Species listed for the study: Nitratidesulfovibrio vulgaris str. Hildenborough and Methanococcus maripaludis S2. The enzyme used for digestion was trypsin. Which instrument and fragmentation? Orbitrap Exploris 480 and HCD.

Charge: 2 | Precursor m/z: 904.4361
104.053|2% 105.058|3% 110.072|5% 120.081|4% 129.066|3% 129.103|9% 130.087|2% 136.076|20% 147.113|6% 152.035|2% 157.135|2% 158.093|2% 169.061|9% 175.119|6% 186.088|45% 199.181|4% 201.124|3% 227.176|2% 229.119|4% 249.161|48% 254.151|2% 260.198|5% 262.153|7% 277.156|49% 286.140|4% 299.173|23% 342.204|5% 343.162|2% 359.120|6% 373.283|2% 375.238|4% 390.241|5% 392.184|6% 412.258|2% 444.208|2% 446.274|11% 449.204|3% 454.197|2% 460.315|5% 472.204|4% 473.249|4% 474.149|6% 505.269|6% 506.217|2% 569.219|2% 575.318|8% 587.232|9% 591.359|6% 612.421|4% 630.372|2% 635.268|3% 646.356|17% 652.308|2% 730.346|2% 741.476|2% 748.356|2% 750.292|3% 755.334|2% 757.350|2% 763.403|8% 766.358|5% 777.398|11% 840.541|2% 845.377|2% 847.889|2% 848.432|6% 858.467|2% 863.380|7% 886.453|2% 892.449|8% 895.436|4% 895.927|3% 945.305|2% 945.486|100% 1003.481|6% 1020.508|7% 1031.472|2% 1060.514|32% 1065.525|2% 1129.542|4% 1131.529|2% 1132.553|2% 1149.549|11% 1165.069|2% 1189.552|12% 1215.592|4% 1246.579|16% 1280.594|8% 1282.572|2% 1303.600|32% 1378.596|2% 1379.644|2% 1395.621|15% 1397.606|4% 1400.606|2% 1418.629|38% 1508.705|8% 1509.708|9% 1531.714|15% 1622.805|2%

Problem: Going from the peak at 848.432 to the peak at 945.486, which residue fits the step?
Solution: The difference is 97.054, which corresponds to proline (P), residue mass 97.053.

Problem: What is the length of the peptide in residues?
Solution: Peptide length = 17 residues.

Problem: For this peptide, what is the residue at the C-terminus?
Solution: The residue is arginine (R).

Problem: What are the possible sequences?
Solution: LYLDGGEDPAMAEALSR [0.99]

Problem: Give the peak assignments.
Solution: 945.486 (y9), 277.156 (b2), 249.161 (a2), 1418.629 (y14), 1060.514 (y10), 1303.600 (y13), 136.076 (imm. Y), 646.356 (y6), 1246.579 (y12), 1531.714 (y15), 1189.552 (y11), 777.398 (y7), 446.274 (y4), 575.318 (y5), 262.153 (y2), 863.380 (b8), 392.184 (internal YLD), 359.120 (internal DGGE), 505.269 (b4), 848.432 (y8), 1003.481 (a10), 175.119 (y1), 766.358 (y15++), 390.241 (b3), 473.249 (y9++), 375.238 (y3), 895.436 (precursor-H2O++), 229.119 (internal LD), 286.140 (internal LDG), 201.124 (internal LS), 895.927 (precursor-NH3++), 449.204 (internal YLDG), 748.356 (b7), 1031.472 (b10), 343.162 (internal LDGG), 1400.606 (y14-H2O), 757.350 (y15-H2O++), 104.053 (imm. M), 730.346 (b7-H2O), 158.093 (y1-NH3), 847.889 (y16++), 652.308 (y13++), 845.377 (b8-H2O)